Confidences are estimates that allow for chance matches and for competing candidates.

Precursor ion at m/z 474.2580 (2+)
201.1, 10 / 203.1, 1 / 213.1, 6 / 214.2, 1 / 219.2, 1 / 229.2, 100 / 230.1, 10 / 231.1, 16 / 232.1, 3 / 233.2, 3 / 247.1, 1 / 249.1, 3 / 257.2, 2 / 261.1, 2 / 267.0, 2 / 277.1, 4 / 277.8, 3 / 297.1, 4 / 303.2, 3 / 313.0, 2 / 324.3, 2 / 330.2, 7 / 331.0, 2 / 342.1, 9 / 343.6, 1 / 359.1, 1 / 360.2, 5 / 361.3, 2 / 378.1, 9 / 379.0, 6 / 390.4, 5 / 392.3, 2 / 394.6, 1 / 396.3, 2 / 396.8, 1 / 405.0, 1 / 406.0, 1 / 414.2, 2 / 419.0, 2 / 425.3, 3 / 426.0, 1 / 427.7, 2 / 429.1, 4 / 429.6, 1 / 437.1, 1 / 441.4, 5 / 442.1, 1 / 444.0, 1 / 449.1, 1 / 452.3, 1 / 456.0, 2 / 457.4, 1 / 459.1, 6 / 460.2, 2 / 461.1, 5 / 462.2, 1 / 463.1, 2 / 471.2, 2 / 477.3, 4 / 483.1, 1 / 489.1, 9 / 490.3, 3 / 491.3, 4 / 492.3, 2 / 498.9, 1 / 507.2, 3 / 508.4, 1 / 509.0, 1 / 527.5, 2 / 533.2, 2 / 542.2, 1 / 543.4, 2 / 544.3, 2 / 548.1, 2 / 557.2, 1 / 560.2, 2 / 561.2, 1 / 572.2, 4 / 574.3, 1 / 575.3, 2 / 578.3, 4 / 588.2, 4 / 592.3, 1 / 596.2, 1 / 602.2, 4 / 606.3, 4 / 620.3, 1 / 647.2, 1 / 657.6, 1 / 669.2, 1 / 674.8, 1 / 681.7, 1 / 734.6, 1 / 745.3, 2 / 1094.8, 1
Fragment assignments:
mz,ion
229.2,y(2) or b(2)
201.1,a(2)
342.1,y(3)
489.1,y(4)
330.2,b(3)
459.1,b(4)
606.3,b(5)
588.2,b(5)-H2O
578.3,a(5)
490.3,y(4) M+1
460.2,b(4) M+1
Candidate peptides: {"VETEFLPL": "90%"}
Theoretical neutral mass: 946.5011 Da
Precursor error: +0.3 ppm
Bond coverage: 3 of 7
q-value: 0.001
Organism: Arabidopsis thaliana
Precursor neutral mass: 946.501 Da
Order not fixed by the main ion series: V1-T3, L6-L8

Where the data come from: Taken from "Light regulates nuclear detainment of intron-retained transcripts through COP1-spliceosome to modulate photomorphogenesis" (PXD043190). The sample under study is from Arabidopsis thaliana. Sample details: genotype: DCS5 overexpression (YFP tag); treatment: immunoprecipitation bait DCS5 (YFP tag). The proteins had been digested by trypsin. MS/MS on Orbitrap Fusion, fragmentation by HCD. MS2 resolution: low (0.5 m/z tolerance).